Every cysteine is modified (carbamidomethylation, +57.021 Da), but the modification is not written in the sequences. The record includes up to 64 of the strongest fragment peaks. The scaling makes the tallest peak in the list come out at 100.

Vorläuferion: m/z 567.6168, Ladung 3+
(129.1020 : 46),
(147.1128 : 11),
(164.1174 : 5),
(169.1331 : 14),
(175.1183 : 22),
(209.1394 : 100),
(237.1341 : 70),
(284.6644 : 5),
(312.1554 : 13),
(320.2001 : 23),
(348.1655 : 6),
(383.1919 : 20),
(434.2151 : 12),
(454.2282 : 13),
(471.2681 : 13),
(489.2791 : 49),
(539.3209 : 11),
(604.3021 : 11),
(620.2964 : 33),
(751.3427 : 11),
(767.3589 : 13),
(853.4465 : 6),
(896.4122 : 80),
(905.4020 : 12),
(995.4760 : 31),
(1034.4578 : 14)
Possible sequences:
1. VSRQPVEGPMWMQR: 0.99
Mods: none
Precursor error: -0.1 ppm
Share of listed intensity explained: 20%
Bonds covered: 9 of 13
From protein: Xanthine permease (xanP, Q88FU0)
Protein positions: 289-302
Protein's organism: Pseudomonas putida
Ion assignments: 175.1183 -> y1; 284.6644 -> b5²⁺; 434.2151 -> y3; 471.2681 -> b4; 620.2964 -> y4; 751.3427 -> y5; 853.4465 -> b8; 905.4020 -> y7; 1034.4578 -> y8

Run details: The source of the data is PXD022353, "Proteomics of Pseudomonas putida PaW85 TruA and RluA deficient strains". Sample source (organism): Pseudomonas putida KT2440. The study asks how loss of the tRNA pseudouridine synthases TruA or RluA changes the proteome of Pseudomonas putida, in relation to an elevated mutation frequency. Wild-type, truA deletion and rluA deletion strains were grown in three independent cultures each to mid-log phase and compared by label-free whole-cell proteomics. Conditions of this sample: strain: PaW85 (KT2440 isogenic); material: whole cells; genotype: wild type; medium: M9 glucose + casamino acids; time: mid-log phase. The protease here was trypsin. The instrument was LTQ Orbitrap XL.